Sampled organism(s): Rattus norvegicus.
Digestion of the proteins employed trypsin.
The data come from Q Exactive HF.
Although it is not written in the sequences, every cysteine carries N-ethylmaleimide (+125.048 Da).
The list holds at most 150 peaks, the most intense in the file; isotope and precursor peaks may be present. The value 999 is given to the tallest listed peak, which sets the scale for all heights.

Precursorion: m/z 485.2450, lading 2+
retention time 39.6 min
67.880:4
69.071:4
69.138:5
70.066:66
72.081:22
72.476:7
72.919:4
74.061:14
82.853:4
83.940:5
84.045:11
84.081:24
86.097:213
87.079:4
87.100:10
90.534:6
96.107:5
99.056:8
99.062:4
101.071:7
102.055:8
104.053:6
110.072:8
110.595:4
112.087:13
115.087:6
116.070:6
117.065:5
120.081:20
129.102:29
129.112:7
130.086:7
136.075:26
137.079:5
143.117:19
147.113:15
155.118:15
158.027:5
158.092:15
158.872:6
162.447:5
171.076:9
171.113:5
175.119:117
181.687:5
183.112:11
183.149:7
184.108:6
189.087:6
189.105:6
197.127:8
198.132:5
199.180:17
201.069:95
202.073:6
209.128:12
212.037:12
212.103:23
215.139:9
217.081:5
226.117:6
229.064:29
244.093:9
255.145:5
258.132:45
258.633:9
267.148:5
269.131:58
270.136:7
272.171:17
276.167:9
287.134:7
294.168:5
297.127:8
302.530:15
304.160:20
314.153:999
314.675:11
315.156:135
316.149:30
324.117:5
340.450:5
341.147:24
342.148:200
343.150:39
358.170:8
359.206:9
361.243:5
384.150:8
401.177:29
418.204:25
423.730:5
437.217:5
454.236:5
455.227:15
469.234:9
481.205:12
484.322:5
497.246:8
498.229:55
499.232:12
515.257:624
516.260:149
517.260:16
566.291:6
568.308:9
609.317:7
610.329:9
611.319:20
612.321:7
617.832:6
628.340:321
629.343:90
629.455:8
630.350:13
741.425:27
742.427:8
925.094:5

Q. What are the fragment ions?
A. y1+ = 175.119 | y2+ = 304.160 | y3+ = 418.204 | y4+ = 515.257 | y4++ = 258.132 | y5+ = 628.340 | y5++ = 314.675 | y6+ = 741.425 | b2+ = 342.148 | b3+ = 455.227 | y1-NH3+ = 158.092 | y2-NH3+ = 287.134 | y3-NH3+ = 401.177 | y4-H2O+ = 497.246 | y4-NH3+ = 498.229 | y5-H2O+ = 610.329 | y5-NH3+ = 611.319 | b3-H2O+ = 437.217 | a1+ = 201.069 | a2+ = 314.153 | int PN-CO = 184.108 | int PN = 212.103 | int NE = 244.093 | int PNE = 341.147 | Imm-P = 70.066 | Imm-E-H2O = 84.045 | Imm-L/I = 86.097 | Imm-E = 102.055 | Imm-R-NH3 = 112.087 | Imm-R = 129.112 | Imm-L/I iso1 = 87.100 | a1+ iso1 = 202.073 | y4++ iso1 = 258.633 | a2+ iso1 = 315.156 | b2+ iso1 = 343.150 | y4-NH3+ iso1 = 499.232 | y4+ iso1 = 516.260 | y4+ iso2 = 517.260 | y5-NH3+ iso1 = 612.321 | y5+ iso1 = 629.343 | y5+ iso2 = 630.350 | y6+ iso1 = 742.427

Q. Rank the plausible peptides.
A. CIIPNER (99%)

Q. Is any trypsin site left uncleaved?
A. No.

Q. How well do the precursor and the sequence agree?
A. m/z calculated: 485.2448. Resulting error: +0.5 ppm.